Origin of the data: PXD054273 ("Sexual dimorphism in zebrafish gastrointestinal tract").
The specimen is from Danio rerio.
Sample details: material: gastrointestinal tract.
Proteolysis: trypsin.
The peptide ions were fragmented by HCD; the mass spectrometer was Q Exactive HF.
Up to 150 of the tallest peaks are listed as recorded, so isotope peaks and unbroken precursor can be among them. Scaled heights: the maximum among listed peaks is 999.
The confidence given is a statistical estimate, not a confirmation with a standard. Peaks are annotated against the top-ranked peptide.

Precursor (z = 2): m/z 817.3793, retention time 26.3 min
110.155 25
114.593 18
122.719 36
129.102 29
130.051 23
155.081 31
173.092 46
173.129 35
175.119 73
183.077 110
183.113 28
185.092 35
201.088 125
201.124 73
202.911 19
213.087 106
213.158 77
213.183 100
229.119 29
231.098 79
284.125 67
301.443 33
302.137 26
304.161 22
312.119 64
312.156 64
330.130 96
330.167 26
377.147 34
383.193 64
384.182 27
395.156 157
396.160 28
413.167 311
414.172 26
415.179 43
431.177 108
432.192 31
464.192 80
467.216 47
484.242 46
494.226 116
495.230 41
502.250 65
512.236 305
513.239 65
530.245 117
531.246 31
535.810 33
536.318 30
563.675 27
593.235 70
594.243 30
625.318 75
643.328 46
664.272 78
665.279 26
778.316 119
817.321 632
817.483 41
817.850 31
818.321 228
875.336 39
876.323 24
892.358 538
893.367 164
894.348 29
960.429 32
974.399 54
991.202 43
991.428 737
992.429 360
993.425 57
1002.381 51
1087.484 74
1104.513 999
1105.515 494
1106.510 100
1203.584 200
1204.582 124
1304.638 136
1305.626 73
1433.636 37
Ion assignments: a2 = 173.092; internal-TV-28 = 173.129; y1 = 175.119; b2-18 = 183.077; internal-TV-18 = 183.113; b2 = 201.088; internal-TV = 201.124; internal-ET-18 = 213.087; internal-VI = 213.158; internal-ET = 231.098; a3 = 302.137; y2 = 304.161; b3-18 = 312.119; internal-ETV-18 = 312.156; b3 = 330.130; internal-ETV = 330.167; b4-18 = 413.167; b4-18 M+1 = 414.172; b4 = 431.177; y3 = 464.192; a5 = 502.250; b5-18 = 512.236; b5-18 M+1 = 513.239; b5 = 530.245; b5 M+1 = 531.246; y4 = 593.235; y4 M+1 = 594.243; b6-18 = 625.318; b6 = 643.328; y5 = 664.272; y5 M+1 = 665.279; y6 = 778.316; y7-17 = 875.336; y7 = 892.358; y7 M+1 = 893.367; y8-17 = 974.399; y8 = 991.428; y8 M+1 = 992.429; y8 M+2 = 993.425; y9-17 = 1087.484; y9 = 1104.513; y9 M+1 = 1105.515; y9 M+2 = 1106.510; y10 = 1203.584; y10 M+1 = 1204.582; y11 = 1304.638
Candidate peptides:
* EAETVIVNNAEC[+57.0215]ER	0.99
PTMs: carbamidomethylation on C12
Explained intensity: 74%
Bond coverage: 12 of 13
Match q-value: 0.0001
Observed mass: 1632.744 Da
Order not shown by the fragments: E1-A2